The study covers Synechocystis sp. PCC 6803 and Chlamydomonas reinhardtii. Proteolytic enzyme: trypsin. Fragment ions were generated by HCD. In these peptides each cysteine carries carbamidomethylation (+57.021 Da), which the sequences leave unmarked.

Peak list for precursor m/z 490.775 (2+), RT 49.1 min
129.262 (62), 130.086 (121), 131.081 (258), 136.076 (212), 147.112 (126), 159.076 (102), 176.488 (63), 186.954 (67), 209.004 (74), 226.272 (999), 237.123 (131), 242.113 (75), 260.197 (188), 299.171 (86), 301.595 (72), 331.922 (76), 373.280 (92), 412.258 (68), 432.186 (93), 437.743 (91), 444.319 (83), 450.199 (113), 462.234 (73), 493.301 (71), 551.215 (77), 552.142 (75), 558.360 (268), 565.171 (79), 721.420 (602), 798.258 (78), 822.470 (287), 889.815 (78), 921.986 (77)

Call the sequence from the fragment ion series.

The precursor ion (m/z 490.775, charge 2+) has a neutral mass of 979.535 Da.

The y series goes from the C-terminus, and its starting value is water plus a proton (19.018):
y1 147.112: +128.094 = K
y2 260.197: +113.085 = L/I
y3 373.280: +113.083 = L/I
y4 444.319: +71.039 = A
y5 558.360: +114.041 = N
y6 721.420: +163.060 = Y
y7 822.470: +101.050 = T
From: last y ion; to: whole peptide (MH+); difference: 158.07 = maybe A + S, or G + T; order not shown

From these steps alone: {158.07}TYNALLK. Each L may be isoleucine.

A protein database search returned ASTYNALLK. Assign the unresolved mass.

AS accounts for the 158.07 gap (calc. 158.069).
Whole peptide: calculated 979.534 Da, measured 979.535.

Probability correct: 99%
Assignments:
* 130.086 = y1-NH3
* 131.081 = a2
* 136.076 = Imm-Y
* 147.112 = y1
* 159.076 = b2
* 242.113 = b3-H2O
* 260.197 = y2
* 299.171 = int NAL
* 373.280 = y3
* 412.258 = int NALL
* 444.319 = y4
* 450.199 = int TYNA
* 462.234 = int YNAL
* 558.360 = y5
* 721.420 = y6
* 822.470 = y7